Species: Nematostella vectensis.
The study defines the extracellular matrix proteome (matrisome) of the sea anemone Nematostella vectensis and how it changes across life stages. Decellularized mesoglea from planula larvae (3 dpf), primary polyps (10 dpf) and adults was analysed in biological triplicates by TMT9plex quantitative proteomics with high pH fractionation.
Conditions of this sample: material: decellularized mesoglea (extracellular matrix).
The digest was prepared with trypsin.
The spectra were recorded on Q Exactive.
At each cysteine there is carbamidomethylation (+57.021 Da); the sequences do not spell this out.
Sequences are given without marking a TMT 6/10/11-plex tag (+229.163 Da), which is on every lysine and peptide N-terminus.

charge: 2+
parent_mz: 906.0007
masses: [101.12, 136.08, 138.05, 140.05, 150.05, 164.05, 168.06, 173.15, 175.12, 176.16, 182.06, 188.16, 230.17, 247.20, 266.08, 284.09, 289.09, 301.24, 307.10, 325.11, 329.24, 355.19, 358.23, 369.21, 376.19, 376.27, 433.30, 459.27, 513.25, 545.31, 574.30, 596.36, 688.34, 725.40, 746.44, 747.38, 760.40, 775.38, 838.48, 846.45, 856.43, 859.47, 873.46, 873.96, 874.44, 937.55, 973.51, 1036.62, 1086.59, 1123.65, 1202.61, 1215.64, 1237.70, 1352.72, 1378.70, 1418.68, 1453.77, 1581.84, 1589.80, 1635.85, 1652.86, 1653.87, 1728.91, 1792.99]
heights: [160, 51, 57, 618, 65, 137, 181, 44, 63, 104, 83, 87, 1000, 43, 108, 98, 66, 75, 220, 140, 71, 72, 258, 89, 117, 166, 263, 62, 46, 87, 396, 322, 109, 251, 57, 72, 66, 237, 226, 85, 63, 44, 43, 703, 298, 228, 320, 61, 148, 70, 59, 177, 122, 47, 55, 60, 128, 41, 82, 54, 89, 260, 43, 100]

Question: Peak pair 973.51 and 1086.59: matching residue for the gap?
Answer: Observed 113.08, residue mass 113.08, matched to leucine or isoleucine (L/I).

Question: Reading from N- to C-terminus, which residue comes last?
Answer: Lysine, K.

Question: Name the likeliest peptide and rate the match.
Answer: QTDNSVVIEYGK, 99%

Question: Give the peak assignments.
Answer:
ion	m/z
immonium Y	136.08
tag ion	230.17
b1	358.23
y1	376.27
y2	433.30
b2	459.27
b3	574.30
y3	596.36
b4	688.34
y4	725.40
a5	747.38
b5	775.38
y5	838.48
a6	846.45
b6-H2O	856.43
b6	874.44
y6	937.55
b7	973.51
y7	1036.62
b8	1086.59
y8	1123.65
b9	1215.64
y9	1237.70
y10	1352.72
b10	1378.70
b11-NH3	1418.68
y11	1453.77

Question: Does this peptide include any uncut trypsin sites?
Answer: Missed sites: 0.